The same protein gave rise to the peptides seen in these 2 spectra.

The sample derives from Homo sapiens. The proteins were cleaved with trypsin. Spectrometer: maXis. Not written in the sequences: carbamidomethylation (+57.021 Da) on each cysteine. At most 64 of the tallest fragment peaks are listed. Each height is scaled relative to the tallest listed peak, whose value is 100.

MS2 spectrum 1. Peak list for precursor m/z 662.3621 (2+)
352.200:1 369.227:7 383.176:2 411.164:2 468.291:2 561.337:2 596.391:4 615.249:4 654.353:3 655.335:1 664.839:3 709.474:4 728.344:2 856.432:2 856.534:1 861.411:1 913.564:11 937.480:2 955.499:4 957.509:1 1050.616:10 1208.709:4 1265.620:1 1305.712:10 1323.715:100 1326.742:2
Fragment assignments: y3 at 369.227, y4 at 468.291, y5 at 596.391, y6 at 709.474, y7 at 856.534, y8 at 913.564, y9 at 1050.616, y10 2+ at 561.337, y11 at 1208.709, b4 at 411.164, b6 at 615.249, b7 at 728.344, b8 at 856.432, b9 at 955.499, y3-NH3 at 352.200, b9-H2O at 937.480, p at 1323.715
Peptide: DSAHGFLKVPPR (confidence 99%)

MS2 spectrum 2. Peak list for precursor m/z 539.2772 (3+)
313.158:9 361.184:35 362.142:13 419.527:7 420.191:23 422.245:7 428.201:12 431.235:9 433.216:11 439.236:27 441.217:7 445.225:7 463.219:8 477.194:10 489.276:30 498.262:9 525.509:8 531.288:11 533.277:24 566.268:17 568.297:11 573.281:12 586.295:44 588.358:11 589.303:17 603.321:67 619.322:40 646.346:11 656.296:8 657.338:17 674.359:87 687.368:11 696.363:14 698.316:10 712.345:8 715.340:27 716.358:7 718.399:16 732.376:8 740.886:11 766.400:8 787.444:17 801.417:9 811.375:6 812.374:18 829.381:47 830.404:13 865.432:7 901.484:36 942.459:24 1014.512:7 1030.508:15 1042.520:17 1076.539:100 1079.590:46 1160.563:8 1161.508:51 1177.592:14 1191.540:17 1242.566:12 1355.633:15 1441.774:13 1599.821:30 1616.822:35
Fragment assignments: y3 at 361.184, y4 at 489.276, y5 at 603.321, y6 at 674.359, y7 at 787.444, y8 at 901.484, y9 at 1030.508, y10 at 1177.592, y10 2+ at 589.303, y12 2+ at 696.363, b4 at 439.236, b5 at 586.295, b6 at 715.340, b7 at 829.381, b8 at 942.459, y6-NH3 at 657.338, y10-NH3 at 1160.563, y12-H2O 2+ at 687.368, b5-H2O at 568.297, b7-H2O at 811.375, b8-NH3 2+ at 463.219, b11-H2O 2+ at 619.322, b13-H2O 2+ at 712.345, p-H2O 3+ at 533.277
Peptide: HSTIFENLANKADR (confidence 99%)

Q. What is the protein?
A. Serotransferrin (TF, P02787).

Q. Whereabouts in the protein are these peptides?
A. HSTIFENLANKADR (226-239), DSAHGFLKVPPR (316-327).

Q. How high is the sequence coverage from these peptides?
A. Together they cover 26 out of 698 residues (4%).